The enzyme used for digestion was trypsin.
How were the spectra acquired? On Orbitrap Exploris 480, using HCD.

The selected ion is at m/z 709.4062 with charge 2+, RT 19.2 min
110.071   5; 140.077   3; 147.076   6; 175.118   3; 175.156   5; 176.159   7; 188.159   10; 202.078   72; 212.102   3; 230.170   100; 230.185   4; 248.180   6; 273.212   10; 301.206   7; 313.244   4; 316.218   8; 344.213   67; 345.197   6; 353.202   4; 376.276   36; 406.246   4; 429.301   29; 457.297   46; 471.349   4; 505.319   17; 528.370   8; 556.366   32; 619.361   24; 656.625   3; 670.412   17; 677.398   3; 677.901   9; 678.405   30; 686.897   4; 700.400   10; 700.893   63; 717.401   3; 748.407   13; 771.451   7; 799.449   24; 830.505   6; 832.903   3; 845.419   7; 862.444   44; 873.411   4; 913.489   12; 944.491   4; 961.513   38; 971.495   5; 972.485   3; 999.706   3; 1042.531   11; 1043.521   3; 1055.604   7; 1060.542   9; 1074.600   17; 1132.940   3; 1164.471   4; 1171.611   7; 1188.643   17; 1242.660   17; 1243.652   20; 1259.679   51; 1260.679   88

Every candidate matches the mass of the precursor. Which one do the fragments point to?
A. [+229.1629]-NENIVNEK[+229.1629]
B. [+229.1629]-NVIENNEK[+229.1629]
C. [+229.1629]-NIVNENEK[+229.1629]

Choice C ([+229.1629]-NIVNENEK[+229.1629]). Matches (b and y ions) = 8 for A, 10 for B and 14 for C.

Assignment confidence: near certain
Peaks accounted for: 376.276 [y(1) +K[+229.1629]]; 505.319 [y(2) +E]; 619.361 [y(3) +N]; 748.407 [y(4) +E]; 862.444 [y(5) +N]; 961.513 [y(6) +V]; 1074.600 [y(7) +I]; 344.213 [b(1) +[+229.1629]-N]; 457.297 [b(2) +I]; 556.366 [b(3) +V]; 670.412 [b(4) +N]; 799.449 [b(5) +E]; 913.489 [b(6) +N]; 1042.531 [b(7) +E]; 845.419 [y(5)-17]; 944.491 [y(6)-17]; 316.218 [a(1)]; 429.301 [a(2)]; 528.370 [a(3)]; 771.451 [a(5)]; 700.400 [parent-18(2+)]; 700.893 [parent-17(2+)]; 230.170 [cleaved tag]